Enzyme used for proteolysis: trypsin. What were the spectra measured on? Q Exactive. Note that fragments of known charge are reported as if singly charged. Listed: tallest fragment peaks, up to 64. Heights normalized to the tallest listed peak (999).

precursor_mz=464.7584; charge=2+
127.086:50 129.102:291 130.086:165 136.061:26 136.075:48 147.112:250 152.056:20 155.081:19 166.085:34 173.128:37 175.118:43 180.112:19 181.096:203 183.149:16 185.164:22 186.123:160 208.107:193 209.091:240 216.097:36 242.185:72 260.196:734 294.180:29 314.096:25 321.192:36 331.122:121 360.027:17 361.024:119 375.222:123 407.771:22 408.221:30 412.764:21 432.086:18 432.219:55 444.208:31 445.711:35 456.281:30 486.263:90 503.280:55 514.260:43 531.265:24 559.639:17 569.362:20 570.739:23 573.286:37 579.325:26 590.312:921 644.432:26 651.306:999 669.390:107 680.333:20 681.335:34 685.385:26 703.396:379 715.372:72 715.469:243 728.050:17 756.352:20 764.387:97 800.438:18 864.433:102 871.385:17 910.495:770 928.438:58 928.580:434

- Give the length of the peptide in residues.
  A total of 8 residues.

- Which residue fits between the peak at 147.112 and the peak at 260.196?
  Gap 113.084: leucine or isoleucine (L/I), residue mass 113.084.

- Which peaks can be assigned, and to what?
  y1+ +K	147.112
y2+ +L	260.196
y3+ +D	375.222
y4+ +Q	503.280
y5+ +S	590.312
y6+ +I	703.396
y1-H2O+	129.102
y1-NH3+	130.086
y2-H2O+	242.185
y5-NH3+	573.286
y6-H2O+	685.385
b2-H2O+	208.107
b2-NH3+	209.091
b3-H2O+	321.192
b4-H2O+	408.221
b6-H2O+	651.306
b7-H2O+	764.387
int. SQ	216.097
int. SQD	331.122
int. ISQD	444.208

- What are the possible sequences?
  {"QPISQDLK": "99%"}